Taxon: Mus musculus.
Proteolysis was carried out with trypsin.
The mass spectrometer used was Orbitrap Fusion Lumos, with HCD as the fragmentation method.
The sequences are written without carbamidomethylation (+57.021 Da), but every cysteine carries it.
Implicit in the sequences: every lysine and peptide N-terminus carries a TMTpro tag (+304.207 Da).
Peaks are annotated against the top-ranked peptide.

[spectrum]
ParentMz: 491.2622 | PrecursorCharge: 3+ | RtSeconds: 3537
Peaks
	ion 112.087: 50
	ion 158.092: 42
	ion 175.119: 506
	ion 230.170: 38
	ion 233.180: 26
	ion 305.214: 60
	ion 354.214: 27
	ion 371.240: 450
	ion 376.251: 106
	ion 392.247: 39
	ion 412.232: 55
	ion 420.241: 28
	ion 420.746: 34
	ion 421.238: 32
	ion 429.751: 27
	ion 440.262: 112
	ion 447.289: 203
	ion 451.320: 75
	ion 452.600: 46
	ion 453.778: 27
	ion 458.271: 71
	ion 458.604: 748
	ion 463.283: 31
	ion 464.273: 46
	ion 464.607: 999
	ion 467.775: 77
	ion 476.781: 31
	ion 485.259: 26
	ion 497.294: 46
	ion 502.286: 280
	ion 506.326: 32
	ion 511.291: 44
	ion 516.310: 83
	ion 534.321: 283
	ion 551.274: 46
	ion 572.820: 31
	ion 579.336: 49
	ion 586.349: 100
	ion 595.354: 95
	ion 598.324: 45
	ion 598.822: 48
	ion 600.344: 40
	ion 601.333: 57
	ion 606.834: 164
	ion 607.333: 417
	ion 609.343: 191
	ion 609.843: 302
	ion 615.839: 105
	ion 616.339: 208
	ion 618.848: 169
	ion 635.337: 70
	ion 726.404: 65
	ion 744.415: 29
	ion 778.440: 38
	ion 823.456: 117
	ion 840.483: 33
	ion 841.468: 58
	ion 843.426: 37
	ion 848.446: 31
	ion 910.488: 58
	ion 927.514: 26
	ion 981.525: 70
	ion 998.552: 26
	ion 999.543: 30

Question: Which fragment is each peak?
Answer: 458.604: precursor-H3PO4+++ | 175.119: y1 | 371.240: y3 | 534.321: b3 | 502.286: b7-H3PO4++ | 447.289: b2 | 440.262: y4-H3PO4 | 376.251: b1 | 516.310: b3-H2O | 467.775: b6++ | 305.214: whole tag | 112.087: imm. R-NH3 | 551.274: b7++ | 158.092: y1-NH3 | 600.344: b9-H3PO4++ | 778.440: b5 | 420.746: y7-H3PO4++ | 840.483: y7-H3PO4 | 506.326: a3 | 354.214: y3-NH3 | 927.514: y8-H3PO4 | 485.259: precursor-H2O+++ | 998.552: y9-H3PO4

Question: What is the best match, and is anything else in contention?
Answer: {"AASPFRS[+79.9663]PVR": 0.95}